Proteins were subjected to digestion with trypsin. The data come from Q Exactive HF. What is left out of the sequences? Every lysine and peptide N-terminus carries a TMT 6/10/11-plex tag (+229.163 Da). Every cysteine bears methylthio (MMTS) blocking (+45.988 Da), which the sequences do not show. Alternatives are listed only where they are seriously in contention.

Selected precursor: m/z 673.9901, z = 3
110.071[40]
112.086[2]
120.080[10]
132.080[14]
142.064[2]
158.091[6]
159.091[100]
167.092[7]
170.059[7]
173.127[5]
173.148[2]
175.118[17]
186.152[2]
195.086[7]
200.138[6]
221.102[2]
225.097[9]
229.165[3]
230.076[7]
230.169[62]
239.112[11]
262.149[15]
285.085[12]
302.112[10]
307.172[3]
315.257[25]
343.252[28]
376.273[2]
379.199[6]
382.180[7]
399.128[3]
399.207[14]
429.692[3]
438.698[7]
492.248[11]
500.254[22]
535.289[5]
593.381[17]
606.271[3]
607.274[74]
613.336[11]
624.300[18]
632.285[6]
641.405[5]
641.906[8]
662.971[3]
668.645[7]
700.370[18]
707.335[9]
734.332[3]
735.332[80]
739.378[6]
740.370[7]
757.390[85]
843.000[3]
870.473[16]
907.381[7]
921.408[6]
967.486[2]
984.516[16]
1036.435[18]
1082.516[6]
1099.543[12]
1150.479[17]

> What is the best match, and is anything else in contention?
ICDQWDNLGSLTHSR
Probability correct: 0.99

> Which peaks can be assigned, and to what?
110.071 = imm(H) | 112.086 = imm(R-NH3) | 158.091 = y1-NH3 | 159.091 = imm(W) | 175.118 = y1 | 221.102 = internal TH-H2O | 225.097 = internal HS | 230.076 = internal DN | 230.169 = cleaved tag | 239.112 = internal TH | 262.149 = y2 | 302.112 = internal WD | 307.172 = y5^2+ | 315.257 = a1 | 343.252 = b1 | 379.199 = y7^2+ | 382.180 = y3-NH3 | 399.207 = y3 | 492.248 = b2 | 500.254 = y4 | 607.274 = b3 | 613.336 = y5 | 700.370 = y6 | 707.335 = y12^2+ | 735.332 = b4 | 739.378 = y7-H2O | 740.370 = y7-NH3 | 757.390 = y7 | 870.473 = y8 | 921.408 = b5 | 967.486 = y9-NH3 | 984.516 = y9 | 1036.435 = b6 | 1082.516 = y10-NH3 | 1099.543 = y10 | 1150.479 = b7

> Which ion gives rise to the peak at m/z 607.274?
The ion b3 accounts for m/z 607.274: the first 3 residues (ICD), charge 1+.

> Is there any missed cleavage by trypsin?
No site was missed.

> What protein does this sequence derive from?
Alpha-actinin-4 (Actn4, P57780, Mus musculus), residues 499 to 513; the same sequence is also encoded elsewhere (other genes: 4).

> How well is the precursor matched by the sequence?
The calculated value is m/z 673.9908, and the resulting error is -1.0 ppm.